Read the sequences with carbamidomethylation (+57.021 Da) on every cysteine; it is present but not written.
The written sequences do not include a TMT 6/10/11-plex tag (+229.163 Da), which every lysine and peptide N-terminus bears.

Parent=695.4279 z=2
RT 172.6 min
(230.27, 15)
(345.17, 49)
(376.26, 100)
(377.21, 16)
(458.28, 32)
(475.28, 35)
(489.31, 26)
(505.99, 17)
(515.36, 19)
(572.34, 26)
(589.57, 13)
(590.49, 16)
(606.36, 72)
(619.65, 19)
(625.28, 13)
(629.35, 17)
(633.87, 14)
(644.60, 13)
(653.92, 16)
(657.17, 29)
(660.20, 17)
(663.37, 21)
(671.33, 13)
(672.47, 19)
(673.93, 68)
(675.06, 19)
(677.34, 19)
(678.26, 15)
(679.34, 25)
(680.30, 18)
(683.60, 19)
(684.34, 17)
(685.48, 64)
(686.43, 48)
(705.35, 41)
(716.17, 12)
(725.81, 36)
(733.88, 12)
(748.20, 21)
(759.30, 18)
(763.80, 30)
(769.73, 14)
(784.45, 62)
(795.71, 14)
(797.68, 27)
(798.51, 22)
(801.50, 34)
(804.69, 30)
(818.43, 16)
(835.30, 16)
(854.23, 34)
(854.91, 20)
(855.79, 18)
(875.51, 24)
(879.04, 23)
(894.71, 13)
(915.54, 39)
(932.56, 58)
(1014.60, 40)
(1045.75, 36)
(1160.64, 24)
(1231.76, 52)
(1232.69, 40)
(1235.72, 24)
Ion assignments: y1 (376.26), y3 (606.36), b5 (685.48), b6 (784.45), y7 (932.56), b1 (345.17), y4 (705.35), b8 (1014.60), b7 (915.54), y8 (1045.75), y2 (475.28), b2 (458.28), b4 (572.34), y6 (875.51), b3 (515.36), y1 isotope (377.21), y5 (818.43)
Possible peptides:
1. DLGGLVMVK - high
Share of listed intensity explained: 41%; Bonds covered: 8 of 8; From protein: Nicotinate-nucleotide pyrophosphorylase [carboxylating] (Qprt, Q5I0M2); Position in protein: 163-171; Species: Rattus norvegicus; Cleavage: one end was not made by the enzyme; Residues the ladder does not order: none

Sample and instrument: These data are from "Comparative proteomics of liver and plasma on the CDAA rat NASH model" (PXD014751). The sample derives from Rattus norvegicus. Sample details: strain: Han Wistar (RjHan:WI); time: 12 weeks on diet; diet: CDAA and CSAA animals mixed in one TMT plex. Digestion protease: trypsin. Instrument: Orbitrap Fusion Lumos (fragmentation by CID). Expect fragment mass errors of up to 0.5 m/z.